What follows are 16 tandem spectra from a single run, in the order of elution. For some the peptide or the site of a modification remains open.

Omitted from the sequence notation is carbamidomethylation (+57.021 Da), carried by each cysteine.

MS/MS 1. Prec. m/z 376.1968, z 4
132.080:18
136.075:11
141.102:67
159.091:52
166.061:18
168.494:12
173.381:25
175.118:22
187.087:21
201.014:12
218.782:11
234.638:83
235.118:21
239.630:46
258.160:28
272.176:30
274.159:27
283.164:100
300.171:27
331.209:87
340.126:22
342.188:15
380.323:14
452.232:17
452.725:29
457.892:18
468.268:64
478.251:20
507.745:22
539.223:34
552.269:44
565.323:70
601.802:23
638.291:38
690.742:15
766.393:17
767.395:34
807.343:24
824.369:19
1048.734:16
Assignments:
| m/z | ion |
|---|---|
| 159.091 | imm. W |
| 175.118 | y1 |
| 234.638 | y4++ |
| 235.118 | internal-PH |
| 272.176 | a2 |
| 283.164 | y5++ |
| 300.171 | b2 |
| 331.209 | y3 |
| 452.232 | y8++ |
| 468.268 | y4 |
| 507.745 | y9-H2O++ |
| 552.269 | y10++ |
| 565.323 | y5 |
| 601.802 | y11++ |
| 766.393 | y7 |
First choice: LWVAQ[Deamidated]HSNPHGVR
P(correct): 90%
Calculated monoisotopic mass: 1500.7586 Da
Precursor error: -0.3 ppm
Cleavages seen: 8 of 12
Observed mass: 1500.758 Da

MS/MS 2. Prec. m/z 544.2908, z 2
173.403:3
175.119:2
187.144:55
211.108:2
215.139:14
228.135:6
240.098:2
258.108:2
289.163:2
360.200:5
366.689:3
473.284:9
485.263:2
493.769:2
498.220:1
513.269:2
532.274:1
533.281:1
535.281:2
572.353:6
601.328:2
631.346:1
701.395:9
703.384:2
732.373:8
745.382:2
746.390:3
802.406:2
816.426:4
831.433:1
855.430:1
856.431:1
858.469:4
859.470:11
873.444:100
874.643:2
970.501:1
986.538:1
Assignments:
| m/z | ion |
|---|---|
| 175.119 | y1 |
| 187.144 | a2 |
| 215.139 | b2 |
| 289.163 | y2 |
| 360.200 | y3 |
| 473.284 | y4 |
| 493.769 | y9++ |
| 498.220 | b5-H2O |
| 572.353 | y5 |
| 701.395 | y6 |
| 816.426 | y7 |
| 855.430 | y8-H2O |
| 856.431 | y8-H2O 13C |
| 873.444 | y8 |
| 986.538 | y9 |
First choice: TIGDQ[Deamidated]VLANR
P(correct): 99%
Calculated monoisotopic mass: 1086.5669 Da
Precursor error: +0.1 ppm
Cleavages seen: 9 of 9
Observed mass: 1086.567 Da

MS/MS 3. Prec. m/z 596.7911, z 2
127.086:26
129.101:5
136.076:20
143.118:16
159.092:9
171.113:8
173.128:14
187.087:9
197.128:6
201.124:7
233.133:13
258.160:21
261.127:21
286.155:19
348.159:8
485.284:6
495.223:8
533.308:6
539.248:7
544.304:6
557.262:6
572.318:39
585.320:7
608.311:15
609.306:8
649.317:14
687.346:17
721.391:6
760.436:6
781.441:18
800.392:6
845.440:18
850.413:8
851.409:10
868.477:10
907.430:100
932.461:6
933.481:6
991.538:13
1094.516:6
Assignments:
| m/z | ion |
|---|---|
| 136.076 | imm. Y |
| 159.092 | imm. W |
| 258.160 | a2 |
| 286.155 | b2 |
| 485.284 | y4 |
| 572.318 | y5 |
| 687.346 | y6 |
| 850.413 | y7 |
| 907.430 | y8 |
First choice: VWGYDSPNVR
P(correct): 99%
Calculated monoisotopic mass: 1191.5673 Da
Precursor error: +0.3 ppm
Cleavages seen: 5 of 9
Observed mass: 1191.568 Da

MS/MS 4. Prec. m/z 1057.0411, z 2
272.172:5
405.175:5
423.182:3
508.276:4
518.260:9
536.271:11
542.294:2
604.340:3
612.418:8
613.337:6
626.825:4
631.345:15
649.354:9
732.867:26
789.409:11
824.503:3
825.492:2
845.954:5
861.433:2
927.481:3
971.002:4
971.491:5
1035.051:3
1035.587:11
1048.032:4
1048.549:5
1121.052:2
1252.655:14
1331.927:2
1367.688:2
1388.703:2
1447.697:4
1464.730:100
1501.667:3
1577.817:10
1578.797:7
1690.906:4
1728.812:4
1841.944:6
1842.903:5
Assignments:
| m/z | ion |
|---|---|
| 272.172 | y2 |
| 405.175 | b4-H2O |
| 423.182 | b4 |
| 508.276 | a5 |
| 518.260 | b5-H2O |
| 536.271 | b5 |
| 612.418 | y5 |
| 626.825 | y11++ |
| 631.345 | b6-H2O |
| 649.354 | b6 |
| 732.867 | y13++ |
| 789.409 | y14++ |
| 824.503 | y7 |
| 845.954 | y15++ |
| 861.433 | b8 |
| 927.481 | y16++ |
| 971.002 | y17++ |
| 1035.587 | y9 |
| 1048.032 | parent-H2O++ |
| 1252.655 | y11 |
| 1367.688 | y12 |
| 1447.697 | y13-NH3 |
| 1464.730 | y13 |
| 1501.667 | b14 |
| 1577.817 | y14 |
| 1690.906 | y15 |
| 1728.812 | b16 |
| 1841.944 | b17 |
First choice: TASYLLPDGCPNPN[Deamidated]KVIPR
P(correct): 98%
Calculated monoisotopic mass: 2112.0674 Da
Precursor error: +0.1 ppm
Cleavages seen: 12 of 18
Observed mass: 2112.068 Da

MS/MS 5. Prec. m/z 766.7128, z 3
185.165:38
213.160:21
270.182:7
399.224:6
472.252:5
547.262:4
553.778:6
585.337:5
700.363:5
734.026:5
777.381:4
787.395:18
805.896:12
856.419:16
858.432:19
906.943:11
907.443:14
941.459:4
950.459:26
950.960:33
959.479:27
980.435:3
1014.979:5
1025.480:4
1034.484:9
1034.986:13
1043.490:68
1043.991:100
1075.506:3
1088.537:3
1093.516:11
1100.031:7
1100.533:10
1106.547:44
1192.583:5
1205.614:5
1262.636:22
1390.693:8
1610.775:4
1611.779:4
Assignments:
| m/z | ion |
|---|---|
| 185.165 | a2 |
| 213.160 | b2 |
| 270.182 | b3 |
| 399.224 | b4 |
| 472.252 | y4 |
| 553.778 | y10++ |
| 585.337 | y5 |
| 700.363 | y6 |
| 777.381 | y14++ |
| 787.395 | y7 |
| 805.896 | y15++ |
| 856.419 | y16++ |
| 858.432 | y8 |
| 906.943 | y17++ |
| 907.443 | y17++ 13C |
| 950.459 | y18++ |
| 950.960 | y18++ 13C |
| 959.479 | y9 |
| 1014.979 | y19++ |
| 1034.484 | y20-H2O++ |
| 1034.986 | y20-NH3++ |
| 1043.490 | y20++ |
| 1043.991 | y20++ 13C |
| 1075.506 | b11-H2O |
| 1088.537 | y10-H2O |
| 1093.516 | b11 |
| 1100.031 | y21++ |
| 1100.533 | y21++ 13C |
| 1106.547 | y10 |
| 1192.583 | b12 |
| 1205.614 | y11 |
| 1262.636 | y12 |
| 1390.693 | y13 |
| 1610.775 | y15 |
| 1611.779 | y15 13C |
First choice: VLGQ[Deamidated]STTGYQGVFTASDLSTHK
P(correct): 99%
Calculated monoisotopic mass: 2297.1176 Da
Precursor error: -0.4 ppm
Cleavages seen: 18 of 21
Observed mass: 2297.117 Da

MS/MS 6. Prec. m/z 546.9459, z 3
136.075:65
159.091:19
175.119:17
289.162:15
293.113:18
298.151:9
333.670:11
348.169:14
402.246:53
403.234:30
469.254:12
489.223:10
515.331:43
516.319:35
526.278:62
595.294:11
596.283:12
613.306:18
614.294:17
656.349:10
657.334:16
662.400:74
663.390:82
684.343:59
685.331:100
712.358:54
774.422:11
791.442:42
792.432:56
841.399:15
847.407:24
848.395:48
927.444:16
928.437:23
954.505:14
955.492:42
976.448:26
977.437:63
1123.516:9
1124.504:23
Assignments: none made
First choice: none found
Observed mass: 1637.816 Da

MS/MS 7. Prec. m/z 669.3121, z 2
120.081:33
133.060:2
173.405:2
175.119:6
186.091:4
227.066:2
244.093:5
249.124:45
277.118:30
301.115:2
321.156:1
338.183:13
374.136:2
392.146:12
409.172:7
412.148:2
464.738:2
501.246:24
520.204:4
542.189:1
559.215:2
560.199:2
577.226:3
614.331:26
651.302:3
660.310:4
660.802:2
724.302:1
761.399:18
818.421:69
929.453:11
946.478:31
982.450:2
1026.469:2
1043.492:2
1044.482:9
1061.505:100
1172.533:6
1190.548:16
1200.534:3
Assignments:
| m/z | ion |
|---|---|
| 120.081 | imm. F |
| 175.119 | y1 |
| 244.093 | internal-DQ |
| 249.124 | a2 |
| 277.118 | b2 |
| 301.115 | internal-DQG |
| 321.156 | y2-NH3 |
| 338.183 | y2 |
| 374.136 | b3-H2O |
| 392.146 | b3 |
| 501.246 | y3 |
| 520.204 | b4 |
| 559.215 | b5-H2O |
| 560.199 | b5-NH3 |
| 577.226 | b5 |
| 614.331 | y4 |
| 660.310 | parent-H2O++ |
| 660.802 | parent-NH3++ |
| 724.302 | b6 |
| 761.399 | y5 |
| 818.421 | y6 |
| 929.453 | y7-NH3 |
| 946.478 | y7 |
| 1043.492 | y8-H2O |
| 1044.482 | y8-NH3 |
| 1061.505 | y8 |
| 1172.533 | y9-H2O |
| 1190.548 | y9 |
First choice: FEDQGFLYYR
P(correct): 99%
Calculated monoisotopic mass: 1336.6088 Da
Precursor error: +0.6 ppm
Cleavages seen: 9 of 9
Observed mass: 1336.610 Da

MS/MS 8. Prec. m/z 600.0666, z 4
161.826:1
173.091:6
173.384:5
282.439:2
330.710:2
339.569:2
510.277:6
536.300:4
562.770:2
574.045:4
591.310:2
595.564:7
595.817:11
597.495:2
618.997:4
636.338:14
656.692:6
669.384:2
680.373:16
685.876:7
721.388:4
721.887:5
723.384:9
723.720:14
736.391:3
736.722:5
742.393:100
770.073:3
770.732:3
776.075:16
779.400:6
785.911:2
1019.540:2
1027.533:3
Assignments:
| m/z | ion |
|---|---|
| 173.091 | b2 |
| 536.300 | y9++ |
| 595.564 | parent-H2O++++ |
| 595.817 | parent-NH3++++ |
| 618.997 | y16+++ |
| 636.338 | y11++ |
| 656.692 | y17+++ |
| 680.373 | y18+++ |
| 685.876 | y12++ |
| 721.388 | y13++ |
| 721.887 | y13++ 13C |
| 723.384 | y19+++ |
| 723.720 | y19+++ 13C |
| 742.393 | y20+++ |
| 776.075 | y21+++ |
| 785.911 | y14++ |
First choice: ATGEALRQEAVAEAQ[Deamidated]REAQLVR
P(correct): 50%
Runners-up: ATGEALRQEAVAEAQREAQ[Deamidated]LVR (45%)
The site of the modification is ambiguous.
Observed mass: 2396.237 Da

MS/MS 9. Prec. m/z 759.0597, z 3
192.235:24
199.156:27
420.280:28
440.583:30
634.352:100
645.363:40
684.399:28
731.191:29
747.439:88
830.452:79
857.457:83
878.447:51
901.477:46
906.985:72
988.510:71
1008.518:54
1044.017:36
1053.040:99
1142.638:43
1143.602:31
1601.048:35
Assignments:
| m/z | ion |
|---|---|
| 645.363 | y6 |
| 830.452 | y8 |
| 857.457 | y16++ |
| 901.477 | y9 |
| 906.985 | y17++ |
| 988.510 | y18++ |
| 1044.017 | y19-H2O++ |
| 1053.040 | y19++ |
| 1142.638 | y11 |
First choice: AVEYVFMGHVLQAGQGQITAR
P(correct): 90%
Calculated monoisotopic mass: 2274.1579 Da
Precursor error: -0.3 ppm
Cleavages seen: 8 of 20
Observed mass: 2274.157 Da

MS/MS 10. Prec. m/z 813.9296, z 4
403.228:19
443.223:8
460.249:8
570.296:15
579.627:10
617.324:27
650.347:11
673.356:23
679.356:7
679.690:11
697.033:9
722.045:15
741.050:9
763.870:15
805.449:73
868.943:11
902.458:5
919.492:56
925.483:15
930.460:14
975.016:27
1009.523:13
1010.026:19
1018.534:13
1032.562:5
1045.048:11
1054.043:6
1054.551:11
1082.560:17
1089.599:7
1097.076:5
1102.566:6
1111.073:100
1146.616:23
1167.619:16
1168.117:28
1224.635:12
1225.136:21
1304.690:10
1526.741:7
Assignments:
| m/z | ion |
|---|---|
| 403.228 | y7++ |
| 460.249 | y8++ |
| 579.627 | b14+++ |
| 617.324 | b15+++ |
| 650.347 | b16+++ |
| 679.356 | b17+++ |
| 679.690 | b17+++ 13C |
| 722.045 | b19+++ |
| 741.050 | b20+++ |
| 763.870 | b12++ |
| 805.449 | y7 |
| 868.943 | b14++ |
| 902.458 | y8-NH3 |
| 919.492 | y8 |
| 925.483 | b15++ |
| 975.016 | b16++ |
| 1009.523 | b17-H2O++ |
| 1010.026 | b17-NH3++ |
| 1018.534 | b17++ |
| 1045.048 | b18-H2O++ |
| 1054.043 | b18++ |
| 1054.551 | b18++ 13C |
| 1082.560 | b19++ |
| 1089.599 | y10 |
| 1102.566 | b20-NH3++ |
| 1111.073 | b20++ |
| 1146.616 | y11 |
| 1167.619 | b21++ |
| 1168.117 | b21++ 13C |
| 1224.635 | b22++ |
| 1225.136 | b22++ 13C |
| 1304.690 | y13 |
| 1526.741 | b12 |
First choice: W[Dioxidation]VDWHVVHQLGHPILVSAGGINPDIYAVK
P(correct): 20%
Runners-up: WVDW[Dioxidation]HVVHQLGHPILVSAGGINPDIYAVK (15%); something else (65%)
The site of the modification is ambiguous.
Observed mass: 3251.689 Da

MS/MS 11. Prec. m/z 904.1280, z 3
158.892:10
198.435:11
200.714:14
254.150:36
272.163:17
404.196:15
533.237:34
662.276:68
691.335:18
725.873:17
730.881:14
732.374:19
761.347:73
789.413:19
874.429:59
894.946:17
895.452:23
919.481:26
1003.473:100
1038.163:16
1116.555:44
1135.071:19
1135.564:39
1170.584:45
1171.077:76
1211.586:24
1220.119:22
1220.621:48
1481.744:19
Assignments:
| m/z | ion |
|---|---|
| 254.150 | b3-H2O |
| 272.163 | b3 |
| 404.196 | y3 |
| 533.237 | y4 |
| 662.276 | y5 |
| 732.374 | b15-H2O++ |
| 761.347 | y6 |
| 789.413 | b16-NH3++ |
| 874.429 | y7 |
| 894.946 | y16++ |
| 895.452 | y16++ 13C |
| 1003.473 | y8 |
| 1116.555 | y9 |
| 1135.071 | y20++ |
| 1135.564 | y20++ 13C |
| 1170.584 | y21++ |
| 1171.077 | y21++ 13C |
| 1211.586 | y22-NH3++ |
| 1220.119 | y22++ |
| 1220.621 | y22++ 13C |
| 1481.744 | b15 |
First choice: GTLVAFVHPQSAN[Deamidated]GTLIELVEERDN
P(correct): 80%
Runners-up: GTLVAFVHPQ[Deamidated]SANGTLIELVEERDN (15%)
The site of the modification is ambiguous.
Observed mass: 2709.362 Da

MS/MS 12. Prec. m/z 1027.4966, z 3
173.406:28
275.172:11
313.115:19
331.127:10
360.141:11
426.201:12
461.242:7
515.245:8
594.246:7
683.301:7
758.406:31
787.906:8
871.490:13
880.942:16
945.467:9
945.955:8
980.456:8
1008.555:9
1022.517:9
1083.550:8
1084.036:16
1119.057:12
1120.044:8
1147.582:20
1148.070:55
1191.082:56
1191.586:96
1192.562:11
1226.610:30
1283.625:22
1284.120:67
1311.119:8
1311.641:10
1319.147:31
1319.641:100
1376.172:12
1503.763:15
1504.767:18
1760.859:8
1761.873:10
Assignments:
| m/z | ion |
|---|---|
| 275.172 | y3 |
| 313.115 | b4-H2O |
| 331.127 | b4 |
| 426.201 | b5-H2O |
| 461.242 | y5 |
| 515.245 | b6 |
| 683.301 | b8-NH3 |
| 758.406 | y8 |
| 787.906 | y16++ |
| 871.490 | y9 |
| 880.942 | y17++ |
| 945.467 | y18++ |
| 1008.555 | y10 |
| 1083.550 | y20++ |
| 1119.057 | y21++ |
| 1147.582 | y22++ |
| 1191.082 | y23++ |
| 1191.586 | b13 |
| 1226.610 | y24++ |
| 1283.625 | y25++ |
| 1319.147 | y26++ |
| 1503.763 | y15 |
| 1504.767 | y15 13C |
| 1760.859 | y17 |
| 1761.873 | y17 13C |
First choice: AN[Deamidated]GSIANASGALYEWAGGYAFHLPTVADAGK
P(correct): 98%
Calculated monoisotopic mass: 3079.4676 Da
Precursor error: +0.1 ppm
Cleavages seen: 17 of 30
Observed mass: 3079.468 Da

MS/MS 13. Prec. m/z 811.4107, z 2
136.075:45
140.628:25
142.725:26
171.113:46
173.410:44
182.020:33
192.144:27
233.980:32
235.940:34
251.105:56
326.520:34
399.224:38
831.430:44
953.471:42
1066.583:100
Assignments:
| m/z | ion |
|---|---|
| 136.075 | imm. Y |
| 171.113 | b2 |
| 251.105 | y2 |
| 399.224 | b4 |
| 1066.583 | b11 |
First choice: VALDPATLDGIYAATM
P(correct): 90%
Calculated monoisotopic mass: 1620.8069 Da
Precursor error: -0.0 ppm
Cleavages seen: 4 of 15
Observed mass: 1620.807 Da

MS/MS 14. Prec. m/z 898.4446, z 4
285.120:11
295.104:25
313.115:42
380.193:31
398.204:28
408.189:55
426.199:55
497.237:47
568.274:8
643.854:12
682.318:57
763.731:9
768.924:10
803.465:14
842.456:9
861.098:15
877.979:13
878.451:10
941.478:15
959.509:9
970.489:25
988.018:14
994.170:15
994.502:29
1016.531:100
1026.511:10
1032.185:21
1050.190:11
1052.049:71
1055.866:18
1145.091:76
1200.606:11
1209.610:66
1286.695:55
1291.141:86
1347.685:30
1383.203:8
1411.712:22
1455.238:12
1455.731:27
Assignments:
| m/z | ion |
|---|---|
| 285.120 | a4 |
| 295.104 | b4-H2O |
| 313.115 | b4 |
| 398.204 | a5 |
| 408.189 | b5-H2O |
| 426.199 | b5 |
| 497.237 | b6 |
| 643.854 | y13++ |
| 682.318 | b8 |
| 763.731 | y22+++ |
| 768.924 | y15++ |
| 803.465 | y8 |
| 842.456 | y16++ |
| 861.098 | y24+++ |
| 877.979 | y17++ |
| 941.478 | y27+++ |
| 959.509 | y18++ |
| 970.489 | y28+++ |
| 988.018 | y19++ |
| 994.170 | y29+++ |
| 994.502 | y29+++ 13C |
| 1016.531 | y20++ |
| 1032.185 | y30+++ |
| 1052.049 | y21++ |
| 1055.866 | y31+++ |
| 1145.091 | y22++ |
| 1200.606 | y23-H2O++ |
| 1209.610 | y23++ |
| 1286.695 | y13 |
| 1291.141 | y24++ |
| 1347.685 | y25++ |
| 1383.203 | y26++ |
| 1411.712 | y27++ |
| 1455.238 | y28++ |
| 1455.731 | y28++ 13C |
First choice: AN[Ammonia-loss]GSIANASGALYEWAGGYAFHLPTVADAGKIEASK
P(correct): 70%
Runners-up: something else (30%)
Observed mass: 3589.749 Da

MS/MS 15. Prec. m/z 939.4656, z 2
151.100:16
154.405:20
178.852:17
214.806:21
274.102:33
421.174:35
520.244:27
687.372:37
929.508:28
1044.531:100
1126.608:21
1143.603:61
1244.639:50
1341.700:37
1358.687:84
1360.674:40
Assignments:
| m/z | ion |
|---|---|
| 274.102 | b3 |
| 421.174 | b4 |
| 520.244 | b5 |
| 687.372 | y7 |
| 929.508 | y9 |
| 1044.531 | y10 |
| 1143.603 | y11 |
| 1244.639 | y12 |
| 1358.687 | y13 |
First choice: SADFVNTVN[Deamidated]EIAAAVAER
P(correct): 90%
Calculated monoisotopic mass: 1876.9167 Da
Precursor error: -0.0 ppm
Cleavages seen: 8 of 17
Observed mass: 1876.917 Da

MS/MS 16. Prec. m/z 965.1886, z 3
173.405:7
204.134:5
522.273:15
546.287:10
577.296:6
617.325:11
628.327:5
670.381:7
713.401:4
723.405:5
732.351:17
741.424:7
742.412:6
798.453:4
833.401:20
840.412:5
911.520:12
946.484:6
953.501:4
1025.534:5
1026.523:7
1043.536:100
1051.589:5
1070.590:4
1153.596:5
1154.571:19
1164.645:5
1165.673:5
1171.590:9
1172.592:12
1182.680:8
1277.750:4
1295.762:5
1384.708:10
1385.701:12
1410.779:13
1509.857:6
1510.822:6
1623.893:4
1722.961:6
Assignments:
| m/z | ion |
|---|---|
| 204.134 | y2 |
| 522.273 | y10++ |
| 546.287 | y5 |
| 577.296 | y11-H2O++ |
| 617.325 | y6 |
| 628.327 | b6 |
| 723.405 | b7-H2O |
| 732.351 | y7 |
| 833.401 | y8 |
| 911.520 | b9 |
| 946.484 | y9 |
| 1025.534 | y10-H2O |
| 1043.536 | y10 |
| 1051.589 | b11-H2O |
| 1153.596 | y11-H2O |
| 1154.571 | y11-NH3 |
| 1171.590 | y11 |
| 1172.592 | y11 13C |
| 1182.680 | b12 |
| 1277.750 | b13-H2O |
| 1295.762 | b13 |
| 1384.708 | y14 |
| 1385.701 | y14 13C |
| 1410.779 | b14 |
| 1509.857 | b15 |
| 1623.893 | b17 |
| 1722.961 | b18 |
First choice: LGQSQ[Deamidated]LLGLGTILDVGGVQPLTN[Deamidated]ALNDGK
P(correct): 50%
Runners-up: LGQ[Deamidated]SQLLGLGTILDVGGVQPLTN[Deamidated]ALNDGK (45%)
The site of the modification is ambiguous.
Observed mass: 2892.544 Da

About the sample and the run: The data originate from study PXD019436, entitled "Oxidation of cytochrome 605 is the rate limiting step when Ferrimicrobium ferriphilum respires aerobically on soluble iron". Biological source: Ferrimicrobium acidiphilum DSM 19497. Sample details: strain: DSM 19497; material: cells. Cleaved with trypsin. Precursors were fragmented using HCD; instrument: Orbitrap Fusion.